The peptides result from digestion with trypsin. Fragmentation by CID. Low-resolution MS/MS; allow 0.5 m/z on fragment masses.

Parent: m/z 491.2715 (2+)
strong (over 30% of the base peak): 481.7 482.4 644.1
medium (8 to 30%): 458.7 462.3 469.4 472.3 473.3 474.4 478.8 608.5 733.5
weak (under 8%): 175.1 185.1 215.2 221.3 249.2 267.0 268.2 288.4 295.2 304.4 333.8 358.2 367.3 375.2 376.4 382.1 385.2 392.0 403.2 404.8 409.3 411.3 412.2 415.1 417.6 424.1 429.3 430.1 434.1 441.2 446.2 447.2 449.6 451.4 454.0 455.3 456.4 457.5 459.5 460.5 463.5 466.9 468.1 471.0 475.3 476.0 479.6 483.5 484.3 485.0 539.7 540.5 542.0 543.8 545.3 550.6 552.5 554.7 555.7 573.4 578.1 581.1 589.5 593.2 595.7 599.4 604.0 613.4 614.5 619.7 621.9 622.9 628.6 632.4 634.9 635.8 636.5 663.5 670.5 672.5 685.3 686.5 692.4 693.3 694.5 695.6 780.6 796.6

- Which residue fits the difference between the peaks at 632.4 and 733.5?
  gap=101.1; residue=threonine (T); residue mass=101.0

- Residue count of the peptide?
  The peptide has 9 residues.

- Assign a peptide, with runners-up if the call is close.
  TFTGTVSLR
Certainty: 0.98

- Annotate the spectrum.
  b2+: 249.2
prec-H2O++: 482.4
y6+: 632.4
y7+: 733.5